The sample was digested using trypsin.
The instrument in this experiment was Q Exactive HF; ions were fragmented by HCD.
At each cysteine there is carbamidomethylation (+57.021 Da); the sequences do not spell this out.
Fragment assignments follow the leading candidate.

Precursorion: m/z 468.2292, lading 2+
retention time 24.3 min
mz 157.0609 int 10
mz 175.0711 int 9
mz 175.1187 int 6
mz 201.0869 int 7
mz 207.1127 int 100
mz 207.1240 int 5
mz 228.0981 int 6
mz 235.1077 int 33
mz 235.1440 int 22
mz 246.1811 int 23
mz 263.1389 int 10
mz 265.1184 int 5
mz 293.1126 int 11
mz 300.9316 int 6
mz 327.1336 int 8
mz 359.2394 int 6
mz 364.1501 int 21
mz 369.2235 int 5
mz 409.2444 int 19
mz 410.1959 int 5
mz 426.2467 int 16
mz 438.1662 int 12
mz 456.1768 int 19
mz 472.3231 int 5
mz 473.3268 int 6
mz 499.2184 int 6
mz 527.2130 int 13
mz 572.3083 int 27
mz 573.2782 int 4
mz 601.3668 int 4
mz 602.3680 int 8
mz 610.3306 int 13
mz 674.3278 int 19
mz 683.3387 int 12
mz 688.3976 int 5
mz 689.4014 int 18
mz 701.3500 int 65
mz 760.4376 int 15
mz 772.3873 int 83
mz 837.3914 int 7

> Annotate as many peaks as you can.
246.1811 y2
409.2444 y3
572.3083 y4
701.3500 y5
772.3873 y6
235.1077 b2
364.1501 b3
527.2130 b4
683.3387 y5-H2O
207.1127 a2
499.2184 a4
201.0869 AE internal
265.1184 EY-CO internal
293.1126 EY internal
327.1336 YY internal
438.1662 EYY-H2O internal
456.1768 EYY internal

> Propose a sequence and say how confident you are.
YAEYYVK
Probability correct: 95%
Competing matches: none close
Likely interfering peptide: VYTM(ox)GPPR (2+, m/z 468.73): y1 175.1187, b2 263.1389, y3 369.2235, y4 426.2467, y5 573.2782, y6 674.3278, y7 837.3914